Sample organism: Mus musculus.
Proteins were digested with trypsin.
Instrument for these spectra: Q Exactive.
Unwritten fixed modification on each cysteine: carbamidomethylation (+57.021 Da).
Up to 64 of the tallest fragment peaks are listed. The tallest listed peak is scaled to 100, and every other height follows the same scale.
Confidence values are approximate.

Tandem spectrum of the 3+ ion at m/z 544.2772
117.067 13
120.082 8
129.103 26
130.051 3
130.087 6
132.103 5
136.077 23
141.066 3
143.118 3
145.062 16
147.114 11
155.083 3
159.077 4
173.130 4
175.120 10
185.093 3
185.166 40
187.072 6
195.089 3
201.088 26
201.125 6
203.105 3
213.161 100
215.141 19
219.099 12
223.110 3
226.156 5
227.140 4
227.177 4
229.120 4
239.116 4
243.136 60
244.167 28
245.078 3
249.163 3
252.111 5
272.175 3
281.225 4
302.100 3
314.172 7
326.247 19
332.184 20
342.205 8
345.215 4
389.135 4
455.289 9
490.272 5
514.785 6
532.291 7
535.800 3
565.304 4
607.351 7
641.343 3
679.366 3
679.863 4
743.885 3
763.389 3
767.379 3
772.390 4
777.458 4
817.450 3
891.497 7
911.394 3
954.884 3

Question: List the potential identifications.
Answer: SGEDITHNGIVYTPK
Est. probability: 0.99

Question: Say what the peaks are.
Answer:
y1: 147.114
y2: 244.167
y3: 345.215
y5: 607.351
y7: 777.458
y8: 891.497
y9²⁺: 514.785
y10²⁺: 565.304
y12²⁺: 679.366
y13²⁺: 743.885
y14²⁺: 772.390
b2: 145.062
b4: 389.135
b9: 911.394
y1-H2O: 129.103
y1-NH3: 130.087
y2-H2O: 226.156
y2-NH3: 227.140
y4-H2O: 490.272
y14-H2O²⁺: 763.389
a2: 117.067
int GED: 302.100
immonium Y: 136.077
y12²⁺+i: 679.863